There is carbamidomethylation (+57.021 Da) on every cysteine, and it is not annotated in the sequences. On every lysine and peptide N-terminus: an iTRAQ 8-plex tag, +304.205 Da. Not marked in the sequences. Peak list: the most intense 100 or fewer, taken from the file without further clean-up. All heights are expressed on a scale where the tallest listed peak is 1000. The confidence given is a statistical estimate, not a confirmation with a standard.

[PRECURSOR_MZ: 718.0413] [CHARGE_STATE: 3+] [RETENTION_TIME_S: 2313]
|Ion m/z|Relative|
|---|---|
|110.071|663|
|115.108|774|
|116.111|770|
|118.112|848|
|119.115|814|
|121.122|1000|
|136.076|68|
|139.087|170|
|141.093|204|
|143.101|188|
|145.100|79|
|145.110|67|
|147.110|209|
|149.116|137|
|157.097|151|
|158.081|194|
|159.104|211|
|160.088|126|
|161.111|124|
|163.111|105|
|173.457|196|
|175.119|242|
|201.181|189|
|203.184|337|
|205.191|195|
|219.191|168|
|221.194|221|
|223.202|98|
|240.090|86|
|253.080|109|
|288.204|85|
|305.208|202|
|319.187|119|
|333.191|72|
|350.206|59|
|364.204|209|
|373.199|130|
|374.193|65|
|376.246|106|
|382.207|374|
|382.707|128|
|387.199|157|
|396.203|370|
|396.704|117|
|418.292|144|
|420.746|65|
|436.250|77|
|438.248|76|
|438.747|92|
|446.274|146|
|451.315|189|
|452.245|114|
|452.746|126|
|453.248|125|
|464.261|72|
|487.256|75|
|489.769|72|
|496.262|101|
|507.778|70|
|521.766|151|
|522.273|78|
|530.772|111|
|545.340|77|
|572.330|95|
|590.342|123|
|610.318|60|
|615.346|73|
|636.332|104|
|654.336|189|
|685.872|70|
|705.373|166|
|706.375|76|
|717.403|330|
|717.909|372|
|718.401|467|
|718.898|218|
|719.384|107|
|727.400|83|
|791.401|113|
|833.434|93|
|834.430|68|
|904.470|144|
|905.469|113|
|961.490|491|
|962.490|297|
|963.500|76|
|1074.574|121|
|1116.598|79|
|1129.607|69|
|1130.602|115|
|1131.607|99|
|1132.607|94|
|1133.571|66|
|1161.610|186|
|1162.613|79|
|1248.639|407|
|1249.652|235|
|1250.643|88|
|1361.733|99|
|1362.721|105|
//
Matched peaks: 110.071 -> immonium H, 115.108 -> tag reporter, 116.111 -> tag reporter, 118.112 -> tag reporter, 119.115 -> tag reporter, 121.122 -> tag reporter, 175.119 -> y1, 333.191 -> y3, 387.199 -> b4-H2O^2, 396.203 -> b4^2, 396.704 -> b4^2 M+1, 446.274 -> y4, 452.245 -> b1, 452.746 -> b5^2, 453.248 -> int TTHL, 487.256 -> b6-H2O^2, 496.262 -> b6^2, 530.772 -> b7-H2O^2, 545.340 -> y5, 590.342 -> b3-CH4SO, 636.332 -> b3-H2O, 654.336 -> b3, 705.373 -> y6, 706.375 -> y6 M+1, 727.400 -> b4-CH4SO, 791.401 -> b4, 833.434 -> y7, 834.430 -> y7 M+1, 904.470 -> b5, 905.469 -> b5 M+1, 961.490 -> y9, 962.490 -> y9 M+1, 963.500 -> y9 M+2, 1074.574 -> y10, 1161.610 -> y11, 1162.613 -> y11 M+1, 1248.639 -> b9, 1249.652 -> b9 M+1, 1361.733 -> y13
Match: M(+15.99)TTHLSSLGAQCVIASR (confidence 0.99)
PTMs: oxidation on M1
Elemental formula: C82[13C]7H154N27[15N]O29S2
Calculated mass: 2151.1083 Da
Precursor mass error: -2.9 ppm
Order taken from the database: A15-S16

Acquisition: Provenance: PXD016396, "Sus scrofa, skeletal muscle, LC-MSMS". Organism of origin: Sus scrofa domesticus. Cleavage enzyme: trypsin. Instrument: Orbitrap Fusion (fragmentation by HCD).